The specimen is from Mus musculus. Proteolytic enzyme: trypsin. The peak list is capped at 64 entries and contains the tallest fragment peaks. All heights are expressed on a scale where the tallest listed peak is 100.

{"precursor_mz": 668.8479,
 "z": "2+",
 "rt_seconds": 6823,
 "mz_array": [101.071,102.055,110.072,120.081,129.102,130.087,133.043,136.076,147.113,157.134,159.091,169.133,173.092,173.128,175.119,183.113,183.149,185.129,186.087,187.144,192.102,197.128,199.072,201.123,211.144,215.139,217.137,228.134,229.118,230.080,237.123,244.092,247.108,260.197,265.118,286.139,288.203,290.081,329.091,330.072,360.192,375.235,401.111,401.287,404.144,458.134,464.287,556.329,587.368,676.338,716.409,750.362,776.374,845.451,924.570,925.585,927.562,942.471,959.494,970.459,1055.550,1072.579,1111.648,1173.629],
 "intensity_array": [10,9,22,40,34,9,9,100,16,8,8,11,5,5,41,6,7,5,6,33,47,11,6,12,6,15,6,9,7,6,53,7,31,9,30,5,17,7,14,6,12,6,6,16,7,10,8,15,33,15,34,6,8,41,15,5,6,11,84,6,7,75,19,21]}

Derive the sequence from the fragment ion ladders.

Precursor m/z 668.8479, charge 2+, neutral mass 1335.681 Da.

y ladder, read from the C-terminal end, beginning with water plus a proton (19.018):
y1 175.119: +156.101 = R
y2 288.203: +113.084 = L/I
y3 401.287: +113.084 = L/I
y4 587.368: +186.081 = W
y5 716.409: +129.041 = E
y6 845.451: +129.042 = E
y7 959.494: +114.043 = N
y8 1072.579: +113.085 = L/I
y9 1173.629: +101.050 = T
Interval from the last y ion to the full peptide (MH+): 163.06 = Y

The matched peptide is YTLNEEWLLR, calculated mass 1335.682 Da. Note that the steps do not separate L from I.

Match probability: 99%
What each peak is: 102.055 (immonium E); 136.076 (immonium Y); 159.091 (immonium W); 175.119 (y1); 187.144 (int TL-CO); 197.128 (int TL-H2O); 215.139 (int TL); 228.134 (int LN); 237.123 (a2); 244.092 (int NE); 247.108 (b2-H2O); 265.118 (b2); 288.203 (y2); 360.192 (b3-H2O); 401.287 (y3); 587.368 (y4); 716.409 (y5); 845.451 (y6); 942.471 (y7-NH3); 959.494 (y7); 1055.550 (y8-NH3); 1072.579 (y8); 1173.629 (y9)